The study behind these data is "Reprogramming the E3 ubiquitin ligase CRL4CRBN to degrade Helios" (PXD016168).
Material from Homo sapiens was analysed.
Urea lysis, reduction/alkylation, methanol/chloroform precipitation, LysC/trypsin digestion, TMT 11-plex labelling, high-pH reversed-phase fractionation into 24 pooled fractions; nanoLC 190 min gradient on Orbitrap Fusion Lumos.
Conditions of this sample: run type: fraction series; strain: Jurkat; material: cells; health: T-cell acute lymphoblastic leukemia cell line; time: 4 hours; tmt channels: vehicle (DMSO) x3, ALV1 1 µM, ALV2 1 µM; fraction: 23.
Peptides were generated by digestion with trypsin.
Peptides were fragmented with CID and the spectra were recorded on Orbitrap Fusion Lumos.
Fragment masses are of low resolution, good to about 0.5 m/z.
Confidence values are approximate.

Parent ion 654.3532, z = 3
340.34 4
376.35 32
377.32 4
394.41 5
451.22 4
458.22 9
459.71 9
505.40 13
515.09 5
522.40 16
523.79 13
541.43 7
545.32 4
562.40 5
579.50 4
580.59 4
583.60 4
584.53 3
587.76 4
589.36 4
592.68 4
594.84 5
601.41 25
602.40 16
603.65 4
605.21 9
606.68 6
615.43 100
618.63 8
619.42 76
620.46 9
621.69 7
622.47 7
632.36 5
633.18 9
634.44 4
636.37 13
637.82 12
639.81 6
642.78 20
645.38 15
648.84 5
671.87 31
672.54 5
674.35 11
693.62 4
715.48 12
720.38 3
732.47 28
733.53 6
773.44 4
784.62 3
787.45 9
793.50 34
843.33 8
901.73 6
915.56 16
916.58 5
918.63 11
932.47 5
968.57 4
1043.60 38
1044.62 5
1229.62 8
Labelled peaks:
b8^2: 615.43
y3: 619.42
b7: 1043.60
b11^2: 793.50
y1: 376.35
b9^2: 671.87
y4: 732.47
y3-H2O: 601.41
b7^2: 522.40
b6: 915.56
y2: 505.40
y6^2: 523.79
y4-NH3: 715.48
b4: 674.35
y5: 918.63
y3 isotope: 620.46
b6^2: 458.22
b5: 787.45
b8: 1229.62
y4 isotope: 733.53
b7 isotope: 1044.62
b6 isotope: 916.58
b3: 545.32
y1 isotope: 377.32
Likeliest peptide: (tmt)-EAN(deam)ELQQWINEK(tmt)
Estimated confidence: probable, 95%
Modifications: a TMT 6/10/11-plex tag on the N-terminus, deamidation on N3 and a TMT 6/10/11-plex tag on K12 | Calculated mass: 1960.0308 Da | Matched intensity: 67% | Cleavages seen: 9 of 11 | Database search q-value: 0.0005 | Order not shown by the fragments: E1-N3